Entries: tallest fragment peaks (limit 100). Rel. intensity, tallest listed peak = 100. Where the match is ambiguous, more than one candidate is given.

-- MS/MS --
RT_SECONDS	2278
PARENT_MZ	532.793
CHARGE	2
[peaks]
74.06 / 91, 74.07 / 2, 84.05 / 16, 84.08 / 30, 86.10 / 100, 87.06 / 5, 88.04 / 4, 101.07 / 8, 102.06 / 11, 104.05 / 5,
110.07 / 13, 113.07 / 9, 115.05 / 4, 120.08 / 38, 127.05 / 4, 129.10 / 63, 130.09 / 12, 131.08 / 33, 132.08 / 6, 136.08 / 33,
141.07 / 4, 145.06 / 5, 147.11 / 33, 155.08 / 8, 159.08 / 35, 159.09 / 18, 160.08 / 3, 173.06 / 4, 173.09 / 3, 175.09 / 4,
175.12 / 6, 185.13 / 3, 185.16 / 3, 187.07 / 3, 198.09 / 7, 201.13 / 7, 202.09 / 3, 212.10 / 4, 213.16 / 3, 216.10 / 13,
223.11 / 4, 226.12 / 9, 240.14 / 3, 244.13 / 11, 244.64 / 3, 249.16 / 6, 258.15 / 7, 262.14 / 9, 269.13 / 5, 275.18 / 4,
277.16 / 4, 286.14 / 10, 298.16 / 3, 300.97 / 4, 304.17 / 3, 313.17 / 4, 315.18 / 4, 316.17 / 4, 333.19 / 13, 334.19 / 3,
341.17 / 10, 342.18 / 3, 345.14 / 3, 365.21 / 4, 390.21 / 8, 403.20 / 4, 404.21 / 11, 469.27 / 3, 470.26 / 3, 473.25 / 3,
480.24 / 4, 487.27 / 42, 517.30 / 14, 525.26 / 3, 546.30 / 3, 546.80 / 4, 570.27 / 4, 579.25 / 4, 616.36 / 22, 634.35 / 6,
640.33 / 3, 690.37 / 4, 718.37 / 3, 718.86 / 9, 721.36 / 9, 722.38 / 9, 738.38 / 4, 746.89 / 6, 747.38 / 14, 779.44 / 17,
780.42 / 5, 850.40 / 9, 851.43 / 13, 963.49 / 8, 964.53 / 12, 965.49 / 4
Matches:
1. GDLYVLAADK 0.99
Modifications: none
Chemical formula: C48H77N11O16
Monoisotopic mass: 1063.5550 Da
Explained intensity: 37%
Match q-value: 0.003
Protein: Isoleucine--tRNA ligase, mitochondrial (IARS2, Q9NSE4)
Neutral mass: 1063.571 Da
Peptide ends: one end was not made by the enzyme
Matched peaks:
* 84.08 = immonium K-NH3
* 86.10 = immonium L/I
* 88.04 = immonium D
* 129.10 = y1-H2O
* 130.09 = y1-NH3
* 136.08 = immonium Y
* 145.06 = a2
* 147.11 = y1
* 173.06 = b2
* 244.13 = y2-H2O
* 258.15 = a3
* 262.14 = y2
* 286.14 = b3
* 390.21 = y7++
* 404.21 = y4
* 517.30 = y5
* 616.36 = y6
* 779.44 = y7

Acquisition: Material from Homo sapiens was analysed. Sample details: strain: HK-2; material: cells. Enzyme: trypsin. Mass spectrometer Q Exactive, fragmentation HCD.